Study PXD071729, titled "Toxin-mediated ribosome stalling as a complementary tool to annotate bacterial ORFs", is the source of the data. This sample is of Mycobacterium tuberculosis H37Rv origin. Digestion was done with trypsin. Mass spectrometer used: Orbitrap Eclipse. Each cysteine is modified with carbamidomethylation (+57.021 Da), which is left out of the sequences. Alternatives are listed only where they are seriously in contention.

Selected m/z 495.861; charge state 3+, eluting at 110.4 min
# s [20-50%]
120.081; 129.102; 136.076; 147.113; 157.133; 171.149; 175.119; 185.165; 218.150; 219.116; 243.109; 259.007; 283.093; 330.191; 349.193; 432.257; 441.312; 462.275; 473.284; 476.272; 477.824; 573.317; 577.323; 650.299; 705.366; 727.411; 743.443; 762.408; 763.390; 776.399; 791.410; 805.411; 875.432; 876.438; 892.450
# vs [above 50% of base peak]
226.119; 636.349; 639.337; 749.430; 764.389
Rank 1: ACNDPVADQLMAK + an iron(III) ion in place of three protons (+52.911 Da) (site open)
Match probability: 90%
Species: Mycobacterium tuberculosis
Precursor neutral mass: 1484.561 Da
Ion assignments: 147.113 -> y1, 218.150 -> y2, 349.193 -> y3, 462.275 -> y4, 705.366 -> y6, 776.399 -> y7, 129.102 -> y1-18, 573.317 -> y5-17